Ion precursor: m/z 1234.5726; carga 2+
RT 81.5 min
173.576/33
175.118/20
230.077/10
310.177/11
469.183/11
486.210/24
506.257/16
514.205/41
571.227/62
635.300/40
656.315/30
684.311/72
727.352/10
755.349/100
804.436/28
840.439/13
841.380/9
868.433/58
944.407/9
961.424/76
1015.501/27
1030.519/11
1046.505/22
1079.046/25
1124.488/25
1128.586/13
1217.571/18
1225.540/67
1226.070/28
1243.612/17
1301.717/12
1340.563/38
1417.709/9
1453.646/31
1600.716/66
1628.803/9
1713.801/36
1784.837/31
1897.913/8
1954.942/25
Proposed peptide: DNFHGLAIFLDTYPNDETTER
Probability: 0.99
Modified residues: none
Calculated monoisotopic mass: 2467.1292 Da
Error: +0.6 ppm
Explained intensity: 84%
Cleavages seen: 15 of 20
Protein's organism: Mus musculus
Fragment ions:
175.118: y1
230.077: b2
486.210: a4
506.257: y4
514.205: b4
571.227: b5
635.300: y5
656.315: a6
684.311: b6
727.352: a7
755.349: b7
840.439: a8
868.433: b8
961.424: y8
1015.501: b9
1046.505: y18^2
1124.488: y9
1128.586: b10
1225.540: y10
1226.070: precursor-NH3^2
1243.612: b11
1340.563: y11
1453.646: y12
1600.716: y13
1713.801: y14
1784.837: y15
1897.913: y16
1954.942: y17

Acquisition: The sample was obtained from Mus musculus. Sample details: material: lacrimal gland; strain: BALB/c; health: healthy control; time: 38 weeks of age; extract: urea lysate, S-Trap tryptic digest. Digest: trypsin. Data were collected with HCD fragmentation on Orbitrap Fusion ETD.